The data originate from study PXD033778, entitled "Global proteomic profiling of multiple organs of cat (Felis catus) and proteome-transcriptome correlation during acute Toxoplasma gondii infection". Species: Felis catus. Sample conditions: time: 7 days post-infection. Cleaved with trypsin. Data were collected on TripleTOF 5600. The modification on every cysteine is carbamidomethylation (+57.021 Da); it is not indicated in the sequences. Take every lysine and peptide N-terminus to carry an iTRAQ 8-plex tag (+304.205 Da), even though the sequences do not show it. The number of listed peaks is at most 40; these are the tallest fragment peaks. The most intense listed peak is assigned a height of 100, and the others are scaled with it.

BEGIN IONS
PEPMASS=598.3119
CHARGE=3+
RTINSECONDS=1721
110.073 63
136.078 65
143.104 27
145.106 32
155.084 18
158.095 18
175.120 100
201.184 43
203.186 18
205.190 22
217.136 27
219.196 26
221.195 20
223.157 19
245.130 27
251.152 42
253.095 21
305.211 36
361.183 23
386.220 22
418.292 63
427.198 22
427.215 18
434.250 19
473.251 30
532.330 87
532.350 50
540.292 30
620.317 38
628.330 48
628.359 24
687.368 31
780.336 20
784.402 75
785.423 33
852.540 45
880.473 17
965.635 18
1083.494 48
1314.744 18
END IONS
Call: INFSGGEPFIHDR
Conf.: 99%
Molecular formula: C74[13C]7H121N22[15N]O23
Theoretical neutral mass: 1791.9211 Da
Mass error: -4.0 ppm
Intensity explained: 39%
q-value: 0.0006
Residues the ladder does not order: F3-G6, H11-D12
Ions assigned: 110.073 imm(H) | 158.095 y1-NH3 | 175.120 y1 | 305.211 intact tag | 418.292 b1 | 427.198 y3 | 532.330 b2 | 540.292 y4 | 687.368 y5 | 784.402 y6 | 880.473 b6